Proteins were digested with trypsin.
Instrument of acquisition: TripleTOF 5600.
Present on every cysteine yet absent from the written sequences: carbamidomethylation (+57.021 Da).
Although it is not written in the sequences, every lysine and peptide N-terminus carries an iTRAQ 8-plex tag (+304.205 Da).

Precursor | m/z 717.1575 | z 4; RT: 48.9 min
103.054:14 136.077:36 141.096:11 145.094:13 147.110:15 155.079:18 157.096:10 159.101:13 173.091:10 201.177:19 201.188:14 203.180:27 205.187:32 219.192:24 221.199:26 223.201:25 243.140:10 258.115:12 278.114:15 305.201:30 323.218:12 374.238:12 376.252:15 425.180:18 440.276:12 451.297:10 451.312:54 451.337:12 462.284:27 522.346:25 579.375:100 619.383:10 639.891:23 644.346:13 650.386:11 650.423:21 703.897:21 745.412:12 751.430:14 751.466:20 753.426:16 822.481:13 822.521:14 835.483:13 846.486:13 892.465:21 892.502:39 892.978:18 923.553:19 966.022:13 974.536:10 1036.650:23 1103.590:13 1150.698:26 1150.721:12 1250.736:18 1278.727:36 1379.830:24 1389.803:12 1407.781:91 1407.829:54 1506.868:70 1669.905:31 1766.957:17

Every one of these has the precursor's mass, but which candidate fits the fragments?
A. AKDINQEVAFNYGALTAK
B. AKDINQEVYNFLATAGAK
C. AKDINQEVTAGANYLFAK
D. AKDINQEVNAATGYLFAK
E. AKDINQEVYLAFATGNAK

Answer: B
Matches among the b and y ions: 9 for A, 16 for B, 9 for C, 10 for D and 11 for E.

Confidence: 99%
Explained peaks: 136.077 (imm(Y)) | 173.091 (int(AT)) | 278.114 (int(YN)) | 376.252 (b1) | 425.180 (int(YNF)) | 451.312 (y1) | 462.284 (b3(2+)) | 522.346 (y2) | 579.375 (y3) | 639.891 (b6(2+)) | 650.423 (y4) | 751.466 (y5) | 835.483 (b9(2+)) | 892.502 (b10(2+)) | 966.022 (b11(2+)) | 1036.650 (b4) | 1150.698 (b5) | 1389.803 (b7-18) | 1407.829 (b7) | 1506.868 (b8) | 1669.905 (b9) | 1766.957 (b10-17)